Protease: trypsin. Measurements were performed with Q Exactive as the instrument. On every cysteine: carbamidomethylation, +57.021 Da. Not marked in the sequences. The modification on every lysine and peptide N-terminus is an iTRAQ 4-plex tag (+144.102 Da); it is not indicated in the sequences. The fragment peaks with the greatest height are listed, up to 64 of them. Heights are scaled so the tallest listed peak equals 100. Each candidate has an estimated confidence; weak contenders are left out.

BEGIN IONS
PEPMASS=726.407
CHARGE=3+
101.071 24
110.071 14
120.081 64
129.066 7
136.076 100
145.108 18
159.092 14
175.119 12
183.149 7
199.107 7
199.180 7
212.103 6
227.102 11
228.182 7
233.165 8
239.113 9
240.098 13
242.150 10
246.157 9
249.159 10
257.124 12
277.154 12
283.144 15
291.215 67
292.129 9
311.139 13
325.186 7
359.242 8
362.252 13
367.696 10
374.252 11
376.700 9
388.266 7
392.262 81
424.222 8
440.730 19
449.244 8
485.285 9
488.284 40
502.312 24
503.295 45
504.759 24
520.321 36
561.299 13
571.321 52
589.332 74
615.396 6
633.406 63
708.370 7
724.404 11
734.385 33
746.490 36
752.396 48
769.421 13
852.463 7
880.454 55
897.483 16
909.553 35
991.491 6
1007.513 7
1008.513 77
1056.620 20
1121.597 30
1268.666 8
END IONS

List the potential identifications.
* TLETYQQLFYLLQTK: 99%

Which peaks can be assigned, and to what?
101.071 imm Q, 120.081 imm F, 136.076 imm Y, 145.108 intact tag, 242.150 int. QL, 246.157 b1, 249.159 int. YL-CO, 257.124 int. QQ, 277.154 int. YL, 283.144 int. FY-CO, 291.215 y1, 292.129 int. YQ, 311.139 int. FY, 359.242 b2, 374.252 y2-H2O, 392.262 y2, 424.222 int. LFY, 488.284 b3, 502.312 y3-H2O, 503.295 y3-NH3, 520.321 y3, 571.321 b4-H2O, 589.332 b4, 615.396 y4-H2O, 633.406 y4, 724.404 a5, 734.385 b5-H2O, 746.490 y5, 752.396 b5, 852.463 a6, 880.454 b6, 909.553 y6, 991.491 b7-NH3, 1008.513 b7, 1056.620 y7, 1121.597 b8, 1268.666 b9